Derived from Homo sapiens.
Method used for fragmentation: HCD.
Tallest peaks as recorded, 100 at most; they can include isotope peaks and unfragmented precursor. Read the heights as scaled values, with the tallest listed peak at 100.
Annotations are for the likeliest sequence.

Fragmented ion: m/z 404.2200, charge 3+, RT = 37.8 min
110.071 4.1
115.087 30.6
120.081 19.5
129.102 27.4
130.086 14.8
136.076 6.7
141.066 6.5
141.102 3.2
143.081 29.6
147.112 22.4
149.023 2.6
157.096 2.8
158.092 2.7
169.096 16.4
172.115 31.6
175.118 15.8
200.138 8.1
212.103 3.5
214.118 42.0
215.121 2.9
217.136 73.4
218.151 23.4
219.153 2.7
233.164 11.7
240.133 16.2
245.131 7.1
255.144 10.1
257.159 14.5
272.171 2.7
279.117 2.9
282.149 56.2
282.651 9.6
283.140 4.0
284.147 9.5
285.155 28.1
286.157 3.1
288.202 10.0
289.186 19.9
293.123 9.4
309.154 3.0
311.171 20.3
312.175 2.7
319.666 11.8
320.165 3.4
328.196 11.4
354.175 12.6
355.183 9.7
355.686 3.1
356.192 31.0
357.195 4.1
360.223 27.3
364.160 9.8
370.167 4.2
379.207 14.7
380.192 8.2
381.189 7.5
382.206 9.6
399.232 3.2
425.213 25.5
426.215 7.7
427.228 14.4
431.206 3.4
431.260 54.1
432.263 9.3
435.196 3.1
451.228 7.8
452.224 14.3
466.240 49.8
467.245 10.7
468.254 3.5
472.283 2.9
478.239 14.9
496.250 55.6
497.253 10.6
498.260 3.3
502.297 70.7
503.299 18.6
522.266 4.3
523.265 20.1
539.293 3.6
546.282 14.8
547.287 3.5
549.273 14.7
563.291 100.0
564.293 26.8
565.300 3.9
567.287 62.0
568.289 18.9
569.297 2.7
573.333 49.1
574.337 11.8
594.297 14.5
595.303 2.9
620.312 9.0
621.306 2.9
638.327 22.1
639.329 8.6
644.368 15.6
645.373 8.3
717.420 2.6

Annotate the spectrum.
  147.11 y1
  218.15 y2
  289.19 y3
  360.22 y4
  431.26 y5
  502.30 y6
  573.33 y7
  644.37 y8
  425.21 b5
  496.25 b6
  567.29 b7
  638.33 b8
  129.10 y1-H2O
  130.09 y1-NH3
  200.14 y2-H2O
  478.24 b6-H2O
  549.27 b7-H2O
  620.31 b8-H2O
  158.09 a2
  468.25 a6
  539.29 a7
  214.12 internal-AAA
  240.13 internal-AAP
  285.16 internal-AAAA
  311.17 internal-AAAP
  382.21 internal-PAAAA
  215.12 internal-AAA iso1
  219.15 y2 iso1
  286.16 internal-AAAA iso1
  312.18 internal-AAAP iso1
  426.22 b5 iso1
  432.26 y5 iso1
  497.25 b6 iso1
  498.26 b6 iso2
  503.30 y6 iso1
  568.29 b7 iso1
  569.30 b7 iso2
  574.34 y7 iso1
  639.33 b8 iso1
  645.37 y8 iso1

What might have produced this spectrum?
(+43.01)-AAAAPAAAAAAAAAK
Probability: 95%